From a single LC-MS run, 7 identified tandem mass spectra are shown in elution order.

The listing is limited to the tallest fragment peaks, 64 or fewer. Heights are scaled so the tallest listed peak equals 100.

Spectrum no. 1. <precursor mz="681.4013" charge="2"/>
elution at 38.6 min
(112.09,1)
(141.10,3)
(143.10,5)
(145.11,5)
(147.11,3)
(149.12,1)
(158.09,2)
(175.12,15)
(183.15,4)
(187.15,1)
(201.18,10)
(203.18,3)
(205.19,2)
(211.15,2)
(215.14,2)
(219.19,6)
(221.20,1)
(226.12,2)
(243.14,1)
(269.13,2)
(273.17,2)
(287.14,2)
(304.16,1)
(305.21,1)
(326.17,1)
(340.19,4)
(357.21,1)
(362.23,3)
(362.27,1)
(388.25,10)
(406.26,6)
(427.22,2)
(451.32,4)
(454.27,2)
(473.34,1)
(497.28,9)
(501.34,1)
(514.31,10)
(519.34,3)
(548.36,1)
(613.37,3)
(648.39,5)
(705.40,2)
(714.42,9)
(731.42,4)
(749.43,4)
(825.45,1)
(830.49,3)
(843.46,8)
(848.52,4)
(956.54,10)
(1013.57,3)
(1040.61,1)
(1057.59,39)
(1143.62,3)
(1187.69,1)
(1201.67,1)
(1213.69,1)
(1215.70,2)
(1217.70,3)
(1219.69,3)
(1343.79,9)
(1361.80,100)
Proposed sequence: (+304.21)-TLETVPLER
Confidence: 0.99
Molecular formula: C53[13C]7H104N15[15N]O19; Explained intensity: 57%; Bond coverage: 7 of 8
Labelled peaks:
(112.09,1) [imm R-NH3]
(141.10,3) [unknown]
(143.10,5) [unknown]
(145.11,5) [unknown]
(147.11,3) [unknown]
(149.12,1) [unknown]
(158.09,2) [y1-NH3]
(175.12,15) [y1]
(183.15,4) [unknown]
(187.15,1) [unknown]
(201.18,10) [unknown]
(203.18,3) [unknown]
(205.19,2) [unknown]
(211.15,2) [unknown]
(215.14,2) [unknown]
(219.19,6) [unknown]
(221.20,1) [unknown]
(226.12,2) [unknown]
(243.14,1) [unknown]
(269.13,2) [unknown]
(273.17,2) [unknown]
(287.14,2) [y2-NH3]
(304.16,1) [y2]
(305.21,1) [intact tag]
(326.17,1) [unknown]
(340.19,4) [unknown]
(357.21,1) [unknown]
(362.23,3) [unknown]
(362.27,1) [unknown]
(388.25,10) [unknown]
(406.26,6) [b1]
(427.22,2) [int ETVP]
(451.32,4) [unknown]
(454.27,2) [unknown]
(473.34,1) [unknown]
(497.28,9) [y4-NH3]
(501.34,1) [b2-H2O]
(514.31,10) [y4]
(519.34,3) [b2]
(548.36,1) [unknown]
(613.37,3) [y5]
(648.39,5) [b3]
(705.40,2) [unknown]
(714.42,9) [y6]
(731.42,4) [b4-H2O]
(749.43,4) [b4]
(825.45,1) [y7-H2O]
(830.49,3) [b5-H2O]
(843.46,8) [y7]
(848.52,4) [unknown]
(956.54,10) [y8]
(1013.57,3) [unknown]
(1040.61,1) [unknown]
(1057.59,39) [unknown]
(1143.62,3) [unknown]
(1187.69,1) [b8]
(1201.67,1) [unknown]
(1213.69,1) [unknown]
(1215.70,2) [unknown]
(1217.70,3) [unknown]
(1219.69,3) [unknown]
(1343.79,9) [unknown]
(1361.80,100) [precursor]

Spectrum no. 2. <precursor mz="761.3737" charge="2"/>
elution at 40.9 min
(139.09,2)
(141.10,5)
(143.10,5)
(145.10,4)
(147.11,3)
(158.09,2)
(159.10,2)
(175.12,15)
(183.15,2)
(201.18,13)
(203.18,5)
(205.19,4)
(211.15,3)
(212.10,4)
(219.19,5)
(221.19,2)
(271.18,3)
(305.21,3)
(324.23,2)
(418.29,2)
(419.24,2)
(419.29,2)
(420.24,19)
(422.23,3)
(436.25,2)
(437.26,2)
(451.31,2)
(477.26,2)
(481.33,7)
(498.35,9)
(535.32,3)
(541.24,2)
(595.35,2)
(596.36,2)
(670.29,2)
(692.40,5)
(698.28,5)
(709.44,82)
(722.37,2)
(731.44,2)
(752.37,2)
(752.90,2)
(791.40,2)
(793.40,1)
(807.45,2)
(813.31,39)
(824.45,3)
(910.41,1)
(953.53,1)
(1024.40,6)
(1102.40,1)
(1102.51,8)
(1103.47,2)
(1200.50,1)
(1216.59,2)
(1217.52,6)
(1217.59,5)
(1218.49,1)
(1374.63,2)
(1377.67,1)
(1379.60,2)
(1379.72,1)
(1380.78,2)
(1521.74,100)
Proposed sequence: (+304.21)-DC(+45.99)EDPNPLIR
Confidence: 0.99
Molecular formula: C56[13C]7H104N17[15N]O21S2; Explained intensity: 75%; Bond coverage: 6 of 9
Labelled peaks:
(139.09,2) [unknown]
(141.10,5) [unknown]
(143.10,5) [unknown]
(145.10,4) [unknown]
(147.11,3) [unknown]
(158.09,2) [y1-NH3]
(159.10,2) [unknown]
(175.12,15) [y1]
(183.15,2) [unknown]
(201.18,13) [unknown]
(203.18,5) [unknown]
(205.19,4) [unknown]
(211.15,3) [unknown]
(212.10,4) [int PN]
(219.19,5) [unknown]
(221.19,2) [unknown]
(271.18,3) [y2-NH3]
(305.21,3) [intact tag]
(324.23,2) [int PLI]
(418.29,2) [unknown]
(419.24,2) [unknown]
(419.29,2) [unknown]
(420.24,19) [b1]
(422.23,3) [unknown]
(436.25,2) [unknown]
(437.26,2) [unknown]
(451.31,2) [unknown]
(477.26,2) [y8²⁺]
(481.33,7) [unknown]
(498.35,9) [y4]
(535.32,3) [int PNPLI]
(541.24,2) [a2]
(595.35,2) [y5-NH3]
(596.36,2) [unknown]
(670.29,2) [a3]
(692.40,5) [y6-NH3]
(698.28,5) [b3]
(709.44,82) [y6]
(722.37,2) [unknown]
(731.44,2) [unknown]
(752.37,2) [precursor-H2O²⁺]
(752.90,2) [unknown]
(791.40,2) [unknown]
(793.40,1) [unknown]
(807.45,2) [y7-NH3]
(813.31,39) [b4]
(824.45,3) [y7]
(910.41,1) [unknown]
(953.53,1) [unknown]
(1024.40,6) [b6]
(1102.40,1) [unknown]
(1102.51,8) [y9]
(1103.47,2) [unknown]
(1200.50,1) [unknown]
(1216.59,2) [unknown]
(1217.52,6) [b8-NH3]
(1217.59,5) [unknown]
(1218.49,1) [unknown]
(1374.63,2) [unknown]
(1377.67,1) [unknown]
(1379.60,2) [unknown]
(1379.72,1) [unknown]
(1380.78,2) [unknown]
(1521.74,100) [precursor]

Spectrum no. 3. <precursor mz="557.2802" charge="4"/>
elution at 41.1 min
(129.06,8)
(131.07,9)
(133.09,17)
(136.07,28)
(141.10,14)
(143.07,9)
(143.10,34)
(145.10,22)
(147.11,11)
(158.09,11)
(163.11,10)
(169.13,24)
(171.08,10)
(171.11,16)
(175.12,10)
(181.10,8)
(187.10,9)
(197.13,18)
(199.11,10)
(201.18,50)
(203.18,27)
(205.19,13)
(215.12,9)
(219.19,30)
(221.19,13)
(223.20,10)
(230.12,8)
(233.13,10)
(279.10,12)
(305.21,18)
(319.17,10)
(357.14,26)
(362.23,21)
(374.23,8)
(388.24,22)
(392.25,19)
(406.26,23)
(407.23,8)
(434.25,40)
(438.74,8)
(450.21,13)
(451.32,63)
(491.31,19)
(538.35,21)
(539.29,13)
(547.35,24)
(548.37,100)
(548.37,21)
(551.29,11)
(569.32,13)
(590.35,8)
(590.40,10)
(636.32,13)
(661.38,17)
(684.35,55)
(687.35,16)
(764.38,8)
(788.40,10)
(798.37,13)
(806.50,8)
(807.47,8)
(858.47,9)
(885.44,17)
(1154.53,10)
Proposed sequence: (+304.21)-TYDPSGDSTLPTC(+45.99)SK(+304.21)
Confidence: 0.99
Molecular formula: C80[13C]14H152N22[15N]2O33S2; Explained intensity: 23%; Bond coverage: 8 of 14
Labelled peaks:
(129.06,8) [unknown]
(131.07,9) [unknown]
(133.09,17) [unknown]
(136.07,28) [imm Y]
(141.10,14) [unknown]
(143.07,9) [unknown]
(143.10,34) [unknown]
(145.10,22) [unknown]
(147.11,11) [unknown]
(158.09,11) [unknown]
(163.11,10) [unknown]
(169.13,24) [unknown]
(171.08,10) [unknown]
(171.11,16) [unknown]
(175.12,10) [unknown]
(181.10,8) [unknown]
(187.10,9) [unknown]
(197.13,18) [unknown]
(199.11,10) [unknown]
(201.18,50) [unknown]
(203.18,27) [unknown]
(205.19,13) [unknown]
(215.12,9) [unknown]
(219.19,30) [unknown]
(221.19,13) [unknown]
(223.20,10) [unknown]
(230.12,8) [unknown]
(233.13,10) [unknown]
(279.10,12) [unknown]
(305.21,18) [intact tag]
(319.17,10) [unknown]
(357.14,26) [unknown]
(362.23,21) [unknown]
(374.23,8) [unknown]
(388.24,22) [unknown]
(392.25,19) [unknown]
(406.26,23) [b1]
(407.23,8) [unknown]
(434.25,40) [unknown]
(438.74,8) [unknown]
(450.21,13) [unknown]
(451.32,63) [y1]
(491.31,19) [unknown]
(538.35,21) [y2]
(539.29,13) [unknown]
(547.35,24) [unknown]
(548.37,100) [unknown]
(548.37,21) [unknown]
(551.29,11) [unknown]
(569.32,13) [b2]
(590.35,8) [unknown]
(590.40,10) [unknown]
(636.32,13) [unknown]
(661.38,17) [unknown]
(684.35,55) [b3]
(687.35,16) [y3]
(764.38,8) [unknown]
(788.40,10) [y4]
(798.37,13) [unknown]
(806.50,8) [unknown]
(807.47,8) [unknown]
(858.47,9) [unknown]
(885.44,17) [y5]
(1154.53,10) [unknown]

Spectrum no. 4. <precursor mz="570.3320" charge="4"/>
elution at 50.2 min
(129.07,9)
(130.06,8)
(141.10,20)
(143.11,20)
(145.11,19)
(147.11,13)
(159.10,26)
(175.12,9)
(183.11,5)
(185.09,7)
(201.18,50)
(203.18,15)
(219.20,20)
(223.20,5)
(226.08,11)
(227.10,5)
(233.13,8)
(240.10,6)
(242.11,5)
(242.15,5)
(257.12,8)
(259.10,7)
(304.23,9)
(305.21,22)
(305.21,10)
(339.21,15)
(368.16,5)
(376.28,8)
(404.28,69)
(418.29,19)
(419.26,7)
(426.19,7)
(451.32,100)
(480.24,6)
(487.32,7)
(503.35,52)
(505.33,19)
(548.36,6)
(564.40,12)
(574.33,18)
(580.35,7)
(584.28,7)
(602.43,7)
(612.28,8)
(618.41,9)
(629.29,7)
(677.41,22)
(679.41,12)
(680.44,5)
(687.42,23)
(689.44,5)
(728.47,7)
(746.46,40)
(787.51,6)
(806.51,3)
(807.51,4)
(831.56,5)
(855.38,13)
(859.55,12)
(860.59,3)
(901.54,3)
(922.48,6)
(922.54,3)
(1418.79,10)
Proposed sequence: (+304.21)-VVVSGLPPSGSWQDLK(+304.21) picked at isotope +1
Confidence: 0.90
Lower-ranked matches: (+304.21)-ISLSTLQQQLGQPEK(+304.21) (prob. 0.10)
More than one sequence is compatible with the scan.
Molecular formula: C90[13C]14H169N25[15N]2O29; Explained intensity: 39%; Bond coverage: 7 of 15
Labelled peaks, assuming the first:
(129.07,9) [unknown]
(130.06,8) [unknown]
(141.10,20) [unknown]
(143.11,20) [unknown]
(145.11,19) [unknown]
(147.11,13) [unknown]
(159.10,26) [unknown]
(175.12,9) [unknown]
(183.11,5) [unknown]
(185.09,7) [unknown]
(201.18,50) [unknown]
(203.18,15) [unknown]
(219.20,20) [unknown]
(223.20,5) [unknown]
(226.08,11) [unknown]
(227.10,5) [unknown]
(233.13,8) [unknown]
(240.10,6) [unknown]
(242.11,5) [int PSG]
(242.15,5) [unknown]
(257.12,8) [unknown]
(259.10,7) [unknown]
(304.23,9) [unknown]
(305.21,22) [intact tag]
(305.21,10) [unknown]
(339.21,15) [unknown]
(368.16,5) [unknown]
(376.28,8) [a1]
(404.28,69) [b1]
(418.29,19) [unknown]
(419.26,7) [unknown]
(426.19,7) [int PPSGS]
(451.32,100) [y1]
(480.24,6) [unknown]
(487.32,7) [unknown]
(503.35,52) [b2]
(505.33,19) [unknown]
(548.36,6) [unknown]
(564.40,12) [y2]
(574.33,18) [unknown]
(580.35,7) [unknown]
(584.28,7) [unknown]
(602.43,7) [unknown]
(612.28,8) [int PPSGSW]
(618.41,9) [unknown]
(629.29,7) [unknown]
(677.41,22) [unknown]
(679.41,12) [unknown]
(680.44,5) [unknown]
(687.42,23) [unknown]
(689.44,5) [b4]
(728.47,7) [b5-H2O]
(746.46,40) [b5]
(787.51,6) [unknown]
(806.51,3) [unknown]
(807.51,4) [unknown]
(831.56,5) [unknown]
(855.38,13) [unknown]
(859.55,12) [b6]
(860.59,3) [unknown]
(901.54,3) [unknown]
(922.48,6) [unknown]
(922.54,3) [unknown]
(1418.79,10) [unknown]

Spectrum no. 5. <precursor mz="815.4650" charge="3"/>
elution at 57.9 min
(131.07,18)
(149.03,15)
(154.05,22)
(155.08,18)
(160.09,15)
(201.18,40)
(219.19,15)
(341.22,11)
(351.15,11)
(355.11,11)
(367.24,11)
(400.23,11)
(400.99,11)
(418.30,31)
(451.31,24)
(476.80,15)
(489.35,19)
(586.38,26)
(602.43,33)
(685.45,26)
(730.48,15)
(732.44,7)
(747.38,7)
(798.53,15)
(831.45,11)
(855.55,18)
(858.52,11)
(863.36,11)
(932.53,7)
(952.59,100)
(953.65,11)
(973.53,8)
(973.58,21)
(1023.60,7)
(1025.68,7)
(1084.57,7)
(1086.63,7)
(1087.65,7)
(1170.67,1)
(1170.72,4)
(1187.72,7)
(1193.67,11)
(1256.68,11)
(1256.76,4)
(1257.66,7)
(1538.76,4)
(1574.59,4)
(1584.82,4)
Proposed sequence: (+304.21)-LALQQDLTSM(+15.99)APGLVIQAVR
Confidence: 0.90
Molecular formula: C100[13C]7H186N29[15N]O32S; Explained intensity: 39%; Bond coverage: 9 of 19
Labelled peaks:
(131.07,18) [unknown]
(149.03,15) [unknown]
(154.05,22) [unknown]
(155.08,18) [unknown]
(160.09,15) [unknown]
(201.18,40) [unknown]
(219.19,15) [unknown]
(341.22,11) [int VIQ]
(351.15,11) [unknown]
(355.11,11) [unknown]
(367.24,11) [int PGLV]
(400.23,11) [unknown]
(400.99,11) [unknown]
(418.30,31) [b1]
(451.31,24) [unknown]
(476.80,15) [y9²⁺]
(489.35,19) [unknown]
(586.38,26) [y5]
(602.43,33) [b3]
(685.45,26) [unknown]
(730.48,15) [b4]
(732.44,7) [unknown]
(747.38,7) [unknown]
(798.53,15) [y7]
(831.45,11) [unknown]
(855.55,18) [y8]
(858.52,11) [unknown]
(863.36,11) [unknown]
(932.53,7) [unknown]
(952.59,100) [y9]
(953.65,11) [unknown]
(973.53,8) [unknown]
(973.58,21) [unknown]
(1023.60,7) [unknown]
(1025.68,7) [unknown]
(1084.57,7) [unknown]
(1086.63,7) [b7]
(1087.65,7) [unknown]
(1170.67,1) [y11]
(1170.72,4) [unknown]
(1187.72,7) [unknown]
(1193.67,11) [unknown]
(1256.68,11) [unknown]
(1256.76,4) [unknown]
(1257.66,7) [unknown]
(1538.76,4) [unknown]
(1574.59,4) [unknown]
(1584.82,4) [unknown]

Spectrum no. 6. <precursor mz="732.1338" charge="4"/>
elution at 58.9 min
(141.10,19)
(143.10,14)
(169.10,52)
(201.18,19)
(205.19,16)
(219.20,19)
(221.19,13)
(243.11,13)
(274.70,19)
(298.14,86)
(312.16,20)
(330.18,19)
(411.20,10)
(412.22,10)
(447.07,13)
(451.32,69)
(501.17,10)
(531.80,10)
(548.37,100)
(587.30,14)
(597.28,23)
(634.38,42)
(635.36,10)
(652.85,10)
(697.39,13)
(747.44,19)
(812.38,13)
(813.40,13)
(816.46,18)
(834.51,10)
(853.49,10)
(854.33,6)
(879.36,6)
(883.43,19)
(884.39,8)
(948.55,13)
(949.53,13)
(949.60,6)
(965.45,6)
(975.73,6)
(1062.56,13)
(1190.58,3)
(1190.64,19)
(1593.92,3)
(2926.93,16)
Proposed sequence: (+304.21)-TLDLSNNQLSEIPAELADC(+45.99)PK(+304.21)
Confidence: 0.90
Molecular formula: C111[13C]14H209N31[15N]2O42S2; Explained intensity: 44%; Bond coverage: 8 of 20
Labelled peaks:
(141.10,19) [unknown]
(143.10,14) [unknown]
(169.10,52) [unknown]
(201.18,19) [unknown]
(205.19,16) [unknown]
(219.20,19) [unknown]
(221.19,13) [unknown]
(243.11,13) [unknown]
(274.70,19) [unknown]
(298.14,86) [int PAE]
(312.16,20) [unknown]
(330.18,19) [unknown]
(411.20,10) [unknown]
(412.22,10) [unknown]
(447.07,13) [unknown]
(451.32,69) [y1]
(501.17,10) [unknown]
(531.80,10) [unknown]
(548.37,100) [y2]
(587.30,14) [unknown]
(597.28,23) [unknown]
(634.38,42) [b3]
(635.36,10) [unknown]
(652.85,10) [unknown]
(697.39,13) [unknown]
(747.44,19) [b4]
(812.38,13) [unknown]
(813.40,13) [unknown]
(816.46,18) [unknown]
(834.51,10) [unknown]
(853.49,10) [unknown]
(854.33,6) [unknown]
(879.36,6) [unknown]
(883.43,19) [y5]
(884.39,8) [unknown]
(948.55,13) [b6]
(949.53,13) [unknown]
(949.60,6) [unknown]
(965.45,6) [unknown]
(975.73,6) [unknown]
(1062.56,13) [b7]
(1190.58,3) [unknown]
(1190.64,19) [b8]
(1593.92,3) [unknown]
(2926.93,16) [unknown]

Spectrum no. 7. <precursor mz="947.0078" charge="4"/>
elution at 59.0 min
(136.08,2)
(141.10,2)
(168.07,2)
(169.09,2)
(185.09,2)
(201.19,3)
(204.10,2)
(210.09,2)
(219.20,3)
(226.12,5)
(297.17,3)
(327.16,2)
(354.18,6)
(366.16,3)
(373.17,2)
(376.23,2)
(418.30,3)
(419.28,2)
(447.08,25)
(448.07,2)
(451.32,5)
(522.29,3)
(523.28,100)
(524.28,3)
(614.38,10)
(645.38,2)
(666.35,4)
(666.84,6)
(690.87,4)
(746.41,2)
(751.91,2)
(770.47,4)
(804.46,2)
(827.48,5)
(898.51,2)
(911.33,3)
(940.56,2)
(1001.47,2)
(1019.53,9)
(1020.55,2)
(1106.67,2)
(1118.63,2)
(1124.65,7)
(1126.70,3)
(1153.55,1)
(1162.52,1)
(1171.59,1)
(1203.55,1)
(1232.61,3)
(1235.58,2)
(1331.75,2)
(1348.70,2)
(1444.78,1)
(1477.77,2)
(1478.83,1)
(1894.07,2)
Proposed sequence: (+304.21)-LAQEGSEVNVIGIGTSVVTC(+45.99)PQQPSLGGVYK(+304.21)
Confidence: 0.90
Molecular formula: C151[13C]14H274N42[15N]2O52S2; Explained intensity: 17%; Bond coverage: 9 of 30
Labelled peaks:
(136.08,2) [unknown]
(141.10,2) [unknown]
(168.07,2) [unknown]
(169.09,2) [unknown]
(185.09,2) [unknown]
(201.19,3) [unknown]
(204.10,2) [unknown]
(210.09,2) [unknown]
(219.20,3) [unknown]
(226.12,5) [unknown]
(297.17,3) [unknown]
(327.16,2) [unknown]
(354.18,6) [unknown]
(366.16,3) [unknown]
(373.17,2) [unknown]
(376.23,2) [unknown]
(418.30,3) [b1]
(419.28,2) [unknown]
(447.08,25) [unknown]
(448.07,2) [unknown]
(451.32,5) [y1]
(522.29,3) [unknown]
(523.28,100) [unknown]
(524.28,3) [unknown]
(614.38,10) [y2]
(645.38,2) [unknown]
(666.35,4) [unknown]
(666.84,6) [unknown]
(690.87,4) [unknown]
(746.41,2) [unknown]
(751.91,2) [unknown]
(770.47,4) [y4]
(804.46,2) [unknown]
(827.48,5) [y5]
(898.51,2) [unknown]
(911.33,3) [unknown]
(940.56,2) [y6]
(1001.47,2) [unknown]
(1019.53,9) [b7]
(1020.55,2) [unknown]
(1106.67,2) [y8-H2O]
(1118.63,2) [unknown]
(1124.65,7) [y8]
(1126.70,3) [unknown]
(1153.55,1) [unknown]
(1162.52,1) [unknown]
(1171.59,1) [unknown]
(1203.55,1) [unknown]
(1232.61,3) [unknown]
(1235.58,2) [unknown]
(1331.75,2) [unknown]
(1348.70,2) [unknown]
(1444.78,1) [b11]
(1477.77,2) [unknown]
(1478.83,1) [unknown]
(1894.07,2) [unknown]

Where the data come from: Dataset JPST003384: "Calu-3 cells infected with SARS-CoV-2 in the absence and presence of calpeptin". The sample analysed here came from Homo sapiens. Conditions of this sample: strain: Calu-3; material: cells. The protein sample was treated with trypsin for digestion. Data acquired on TripleTOF 5600.